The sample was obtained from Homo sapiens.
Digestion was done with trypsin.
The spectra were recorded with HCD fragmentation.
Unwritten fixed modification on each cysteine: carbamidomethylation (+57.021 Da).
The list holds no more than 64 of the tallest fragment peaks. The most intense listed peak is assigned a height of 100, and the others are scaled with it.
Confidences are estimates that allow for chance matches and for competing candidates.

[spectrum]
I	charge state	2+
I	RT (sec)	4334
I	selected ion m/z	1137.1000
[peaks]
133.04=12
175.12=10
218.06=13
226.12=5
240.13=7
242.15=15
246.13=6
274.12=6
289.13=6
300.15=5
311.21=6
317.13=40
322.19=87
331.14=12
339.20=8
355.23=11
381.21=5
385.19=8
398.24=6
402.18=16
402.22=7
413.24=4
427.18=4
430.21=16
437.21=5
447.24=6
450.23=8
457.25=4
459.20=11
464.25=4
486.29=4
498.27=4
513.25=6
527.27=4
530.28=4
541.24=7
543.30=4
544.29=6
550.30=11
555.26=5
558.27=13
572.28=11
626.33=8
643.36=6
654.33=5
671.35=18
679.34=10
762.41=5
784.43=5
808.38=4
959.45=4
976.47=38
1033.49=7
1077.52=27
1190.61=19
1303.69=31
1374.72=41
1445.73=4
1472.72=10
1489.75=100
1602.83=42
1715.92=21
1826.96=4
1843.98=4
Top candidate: VGCLQLIN(deam)ALITPAEELDFR
Match confidence: 99%
Elemental formula: C101H165N25O32S; Mass error: +3.6 ppm; Protein's organism: Homo sapiens; Precursor neutral mass: 2272.185 Da
Matched peaks:
- immonium C(cam), 133.04
- y1, 175.12
- internal GC, 218.06
- internal LQ, 242.15
- internal CL-CO, 246.13
- internal CL, 274.12
- a3, 289.13
- internal IN(deam)A, 300.15
- b3, 317.13
- y2, 322.19
- internal GCL, 331.14
- internal LQL, 355.23
- internal CLQ, 402.18
- a4, 402.22
- internal LIN(deam)A, 413.24
- internal PAEE, 427.18
- b4, 430.21
- y3, 437.21
- internal GCLQ, 459.20
- a5, 530.28
- b5-NH3, 541.24
- y4, 550.30
- b5, 558.27
- a6, 643.36
- b6-NH3, 654.33
- b6, 671.35
- y5, 679.34
- b7, 784.43
- y6, 808.38
- y8-NH3, 959.45
- y8, 976.47
- y9, 1077.52
- y10, 1190.61
- y11, 1303.69
- y12, 1374.72
- y13-NH3, 1472.72
- y13, 1489.75
- y14, 1602.83
- y15, 1715.92
- y16-NH3, 1826.96
- y16, 1843.98